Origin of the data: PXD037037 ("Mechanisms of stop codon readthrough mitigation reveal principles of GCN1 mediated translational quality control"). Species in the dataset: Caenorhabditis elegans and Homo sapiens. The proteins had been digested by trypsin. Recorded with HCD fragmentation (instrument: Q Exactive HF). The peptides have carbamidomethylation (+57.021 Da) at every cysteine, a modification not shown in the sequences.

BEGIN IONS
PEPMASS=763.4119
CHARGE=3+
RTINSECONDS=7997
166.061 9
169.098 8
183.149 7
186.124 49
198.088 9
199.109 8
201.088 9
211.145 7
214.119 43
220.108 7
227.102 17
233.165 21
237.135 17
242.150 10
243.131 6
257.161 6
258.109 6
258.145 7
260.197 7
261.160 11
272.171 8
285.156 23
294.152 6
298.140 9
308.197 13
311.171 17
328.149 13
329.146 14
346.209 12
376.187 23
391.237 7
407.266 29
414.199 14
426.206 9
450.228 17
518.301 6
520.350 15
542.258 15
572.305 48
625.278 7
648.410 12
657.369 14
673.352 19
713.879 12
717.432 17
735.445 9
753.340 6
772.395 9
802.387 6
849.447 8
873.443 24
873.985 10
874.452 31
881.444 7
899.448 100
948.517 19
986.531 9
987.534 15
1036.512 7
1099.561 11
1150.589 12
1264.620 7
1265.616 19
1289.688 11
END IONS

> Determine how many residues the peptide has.
A total of 21 residues.

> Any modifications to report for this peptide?
No, none.

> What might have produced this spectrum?
NVAEQPPLVLQSLPETPEAQK
Conf.: 99%

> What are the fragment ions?
y8 = 899.448, a2 = 186.124, y5 = 572.305, b2 = 214.119, int(PPLV) = 407.266, b3 = 285.156, b9 = 948.517, y6 = 673.352, int(PE) = 227.102, y8²⁺ = 450.228, b5 = 542.258, int(PPLVL) = 520.350, b4 = 414.199, int(AEQ) = 329.146, int(PPL) = 308.197, int(PET) = 328.149, int(PPLVLQ) = 648.410, y3 = 346.209, y10 = 1099.561, int(LQ) = 242.150, y16²⁺ = 873.985, int(AE) = 201.088, int(PEA) = 298.140, b8 = 849.447, int(TP) = 199.109, int(PL-CO) = 183.149, y2-NH3 = 258.145, int(PL) = 211.145, y8-H2O = 881.444, a3 = 257.161, int(EQ) = 258.109